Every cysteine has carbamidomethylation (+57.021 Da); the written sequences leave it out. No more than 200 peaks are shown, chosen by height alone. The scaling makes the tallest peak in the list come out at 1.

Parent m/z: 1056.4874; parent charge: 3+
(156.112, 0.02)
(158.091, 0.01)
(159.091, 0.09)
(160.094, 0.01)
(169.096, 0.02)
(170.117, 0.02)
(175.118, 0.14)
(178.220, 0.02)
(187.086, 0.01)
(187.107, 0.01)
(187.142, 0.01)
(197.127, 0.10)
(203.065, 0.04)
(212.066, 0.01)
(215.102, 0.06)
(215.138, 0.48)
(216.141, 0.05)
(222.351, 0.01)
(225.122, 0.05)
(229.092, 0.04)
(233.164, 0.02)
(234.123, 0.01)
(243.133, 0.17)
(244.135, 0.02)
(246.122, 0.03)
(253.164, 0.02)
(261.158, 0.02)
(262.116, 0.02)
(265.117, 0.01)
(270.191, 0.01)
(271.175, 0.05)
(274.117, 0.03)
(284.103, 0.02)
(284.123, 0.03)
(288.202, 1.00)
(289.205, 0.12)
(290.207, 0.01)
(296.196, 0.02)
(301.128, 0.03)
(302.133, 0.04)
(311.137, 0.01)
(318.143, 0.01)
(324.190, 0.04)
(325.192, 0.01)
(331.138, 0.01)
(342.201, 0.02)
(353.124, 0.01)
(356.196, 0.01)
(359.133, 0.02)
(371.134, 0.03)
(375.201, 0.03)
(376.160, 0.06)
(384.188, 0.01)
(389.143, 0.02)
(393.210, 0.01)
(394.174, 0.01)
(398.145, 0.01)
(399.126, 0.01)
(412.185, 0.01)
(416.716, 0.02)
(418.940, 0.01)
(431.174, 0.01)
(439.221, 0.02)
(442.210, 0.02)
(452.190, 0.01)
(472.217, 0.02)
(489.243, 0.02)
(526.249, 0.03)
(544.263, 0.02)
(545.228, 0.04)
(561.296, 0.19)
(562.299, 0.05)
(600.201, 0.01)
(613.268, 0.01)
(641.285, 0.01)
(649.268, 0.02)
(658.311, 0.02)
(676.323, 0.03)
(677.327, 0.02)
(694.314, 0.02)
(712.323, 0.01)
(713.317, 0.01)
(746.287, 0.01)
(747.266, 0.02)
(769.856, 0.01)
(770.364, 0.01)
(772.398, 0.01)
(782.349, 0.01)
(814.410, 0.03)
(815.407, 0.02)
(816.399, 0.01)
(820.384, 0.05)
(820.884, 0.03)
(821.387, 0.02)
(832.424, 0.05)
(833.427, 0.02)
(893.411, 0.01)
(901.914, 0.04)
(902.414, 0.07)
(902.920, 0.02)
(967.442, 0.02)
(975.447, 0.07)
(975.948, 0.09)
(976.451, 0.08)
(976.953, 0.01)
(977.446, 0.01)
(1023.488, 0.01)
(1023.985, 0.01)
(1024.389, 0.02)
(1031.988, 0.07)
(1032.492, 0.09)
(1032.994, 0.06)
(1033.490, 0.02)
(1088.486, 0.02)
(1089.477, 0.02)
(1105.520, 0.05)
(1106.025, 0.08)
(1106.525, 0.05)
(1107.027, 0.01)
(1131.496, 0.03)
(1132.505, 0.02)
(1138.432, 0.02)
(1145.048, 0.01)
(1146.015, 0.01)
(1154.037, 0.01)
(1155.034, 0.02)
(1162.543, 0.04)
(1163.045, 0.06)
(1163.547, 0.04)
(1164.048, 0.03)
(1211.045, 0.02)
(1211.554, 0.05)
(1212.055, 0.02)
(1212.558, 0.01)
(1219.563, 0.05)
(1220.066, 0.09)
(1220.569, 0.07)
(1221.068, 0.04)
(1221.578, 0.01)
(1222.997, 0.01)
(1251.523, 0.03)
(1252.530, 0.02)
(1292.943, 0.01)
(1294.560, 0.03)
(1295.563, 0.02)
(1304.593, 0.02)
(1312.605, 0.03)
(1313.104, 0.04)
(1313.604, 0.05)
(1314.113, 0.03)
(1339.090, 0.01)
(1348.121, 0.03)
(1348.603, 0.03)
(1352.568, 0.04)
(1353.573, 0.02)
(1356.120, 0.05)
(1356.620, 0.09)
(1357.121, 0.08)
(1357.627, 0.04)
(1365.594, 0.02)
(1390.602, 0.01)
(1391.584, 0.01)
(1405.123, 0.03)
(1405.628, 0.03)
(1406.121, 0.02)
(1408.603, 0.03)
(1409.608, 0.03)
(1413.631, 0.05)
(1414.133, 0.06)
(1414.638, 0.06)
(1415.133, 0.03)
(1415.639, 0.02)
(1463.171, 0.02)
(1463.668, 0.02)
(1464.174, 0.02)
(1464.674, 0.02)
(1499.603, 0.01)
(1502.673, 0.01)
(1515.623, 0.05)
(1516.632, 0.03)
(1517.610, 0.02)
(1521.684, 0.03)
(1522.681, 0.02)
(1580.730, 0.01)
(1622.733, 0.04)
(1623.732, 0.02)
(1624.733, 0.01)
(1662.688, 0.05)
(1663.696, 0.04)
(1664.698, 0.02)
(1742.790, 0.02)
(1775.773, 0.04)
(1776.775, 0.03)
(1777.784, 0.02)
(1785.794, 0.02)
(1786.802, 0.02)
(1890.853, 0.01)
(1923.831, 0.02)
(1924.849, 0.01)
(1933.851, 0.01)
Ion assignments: 175.118 is y1, 288.202 is y2, 561.296 is y5, 676.323 is y6, 832.424 is y7, 416.716 is y7++, 713.317 is y12++, 769.856 is y13++, 820.384 is y14++, 901.914 is y15++, 975.447 is y16++, 1031.988 is y17++, 1105.520 is y18++, 1162.543 is y19++, 1219.563 is y20++, 1312.605 is y21++, 1356.120 is y22++, 1413.631 is y23++, 1463.171 is y24++, 243.133 is b2, 342.201 is b3, 544.263 is b5, 158.091 is y1-NH3, 270.191 is y2-H2O, 271.175 is y2-NH3, 658.311 is y6-H2O, 814.410 is y7-H2O, 1131.496 is y10-NH3, 1294.560 is y11-NH3, 1408.603 is y12-NH3, 1521.684 is y13-NH3, 1622.733 is y14-NH3, 1785.794 is y15-NH3, 1154.037 is y19-NH3++, 1211.045 is y20-NH3++, 1405.123 is y23-NH3++, 225.122 is b2-H2O, 324.190 is b3-H2O, 439.221 is b4-H2O, 526.249 is b5-H2O, 712.323 is b6-H2O, 1348.603 is b11-NH3, 215.138 is a2, 187.107 is VD-CO internal, 203.065 is DS internal, 215.102 is VD internal, 229.092 is NN internal, 233.164 is FL-CO internal, 234.123 is NF-CO internal, 246.122 is SW-CO internal, 261.158 is FL internal, 262.116 is NF internal, 265.117 is YT internal, 274.117 is SW internal, 284.123 is VDS-H2O internal, 301.128 is WN internal, 302.133 is VDS internal, 311.137 is FY internal, 371.134 is DSW-H2O internal, 375.201 is NFL internal, 376.160 is NNF internal, 389.143 is DSW internal, 394.174 is FYT-H2O internal, 412.185 is FYT internal, 489.243 is NNFL internal, 159.091 is Imm-W, 160.094 is Imm-W isotope, 216.141 is a2 isotope, 244.135 is b2 isotope, 289.205 is y2 isotope, 290.207 is y2 2nd isotope, 325.192 is b3-H2O isotope, 562.299 is y5 isotope, 677.327 is y6 isotope, 770.364 is y13++ isotope, 815.407 is y7-H2O isotope, 820.884 is y14++ isotope, 821.387 is y14++ 2nd isotope, 833.427 is y7 isotope, 902.414 is y15++ isotope, 902.920 is y15++ 2nd isotope, 975.948 is y16++ isotope, 976.451 is y16++ 2nd isotope, 976.953 is y16++ 3rd isotope, 1032.492 is y17++ isotope, 1032.994 is y17++ 2nd isotope, 1033.490 is y17++ 3rd isotope, 1106.025 is y18++ isotope, 1106.525 is y18++ 2nd isotope, 1107.027 is y18++ 3rd isotope, 1132.505 is y10-NH3 isotope, 1163.045 is y19++ isotope, 1163.547 is y19++ 2nd isotope, 1164.048 is y19++ 3rd isotope, 1220.066 is y20++ isotope, 1220.569 is y20++ 2nd isotope, 1221.068 is y20++ 3rd isotope, 1295.563 is y11-NH3 isotope, 1313.104 is y21++ isotope, 1313.604 is y21++ 2nd isotope, 1314.113 is y21++ 3rd isotope, 1356.620 is y22++ isotope, 1357.121 is y22++ 2nd isotope, 1357.627 is y22++ 3rd isotope, 1405.628 is y23-NH3++ isotope, 1406.121 is y23-NH3++ 2nd isotope, 1409.608 is y12-NH3 isotope, 1414.133 is y23++ isotope, 1414.638 is y23++ 2nd isotope, 1415.133 is y23++ 3rd isotope, 1463.668 is y24++ isotope, 1464.174 is y24++ 2nd isotope, 1464.674 is y24++ 3rd isotope, 1522.681 is y13-NH3 isotope, 1623.732 is y14-NH3 isotope, 1624.733 is y14-NH3 2nd isotope, 1786.802 is y15-NH3 isotope
Proposed sequence: EIVDSWNNFLFYTLNYSNDRN(deam)GTDIR
Confidence in the match: confident
Modifications: deamidation on N21; Calculated monoisotopic mass: 3166.4632 Da; Mass error: -7.2 ppm; Matched intensity: 79%; Bonds covered: 18 of 25; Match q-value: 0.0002; Protein match: DUF3857 domain-containing protein (Fjoh_1568, A5FJM6); Species: Flavobacterium johnsoniae

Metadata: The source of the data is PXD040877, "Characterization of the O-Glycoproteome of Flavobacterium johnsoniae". Species: Flavobacterium johnsoniae UW101. The sample: strain: UW101; material: soluble fraction; extract: SDS-PAGE gel bands, trypsin digest. Proteins were proteolysed with trypsin. Acquisition was done on Orbitrap Fusion Lumos.